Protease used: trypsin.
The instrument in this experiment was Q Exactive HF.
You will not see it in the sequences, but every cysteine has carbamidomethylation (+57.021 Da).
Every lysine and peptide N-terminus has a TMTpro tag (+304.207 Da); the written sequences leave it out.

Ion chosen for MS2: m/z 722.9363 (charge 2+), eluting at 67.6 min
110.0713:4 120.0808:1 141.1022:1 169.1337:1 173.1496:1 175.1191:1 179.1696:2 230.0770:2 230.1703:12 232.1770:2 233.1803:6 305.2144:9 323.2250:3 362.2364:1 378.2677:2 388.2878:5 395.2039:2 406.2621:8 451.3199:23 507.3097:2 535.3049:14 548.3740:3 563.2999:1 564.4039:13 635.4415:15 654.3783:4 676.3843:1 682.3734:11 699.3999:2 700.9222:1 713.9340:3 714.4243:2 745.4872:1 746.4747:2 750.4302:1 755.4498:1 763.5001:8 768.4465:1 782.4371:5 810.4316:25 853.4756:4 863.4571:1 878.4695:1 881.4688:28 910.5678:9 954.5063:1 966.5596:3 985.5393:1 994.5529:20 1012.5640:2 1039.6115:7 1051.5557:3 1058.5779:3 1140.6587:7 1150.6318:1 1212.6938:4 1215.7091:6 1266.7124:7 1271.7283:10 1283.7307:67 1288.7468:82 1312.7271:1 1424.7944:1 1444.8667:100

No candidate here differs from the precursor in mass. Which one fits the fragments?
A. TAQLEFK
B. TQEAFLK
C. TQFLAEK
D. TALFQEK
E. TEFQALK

E, namely TEFQALK. In terms of matched b and y ions, the counts are 4 for A, 6 for B, 4 for C, 4 for D and 12 for E.

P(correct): 99%
Annotation: 1444.8667 [precursor], 881.4688 [b5], 810.4316 [b4], 451.3199 [y1], 994.5529 [b6], 635.4415 [y3], 535.3049 [b2], 564.4039 [y2], 682.3734 [b3], 305.2144 [tag ion], 910.5678 [y5], 406.2621 [b1], 763.5001 [y4], 1039.6115 [y6], 782.4371 [a4], 654.3783 [a3], 853.4756 [a5], 966.5596 [a6], 713.9340 [precursor-H2O^2+], 746.4747 [y4-NH3], 507.3097 [a2], 378.2677 [a1], 714.4243 [precursor-NH3^2+], 120.0808 [Imm-F], 745.4872 [y4-H2O], 863.4571 [b5-H2O]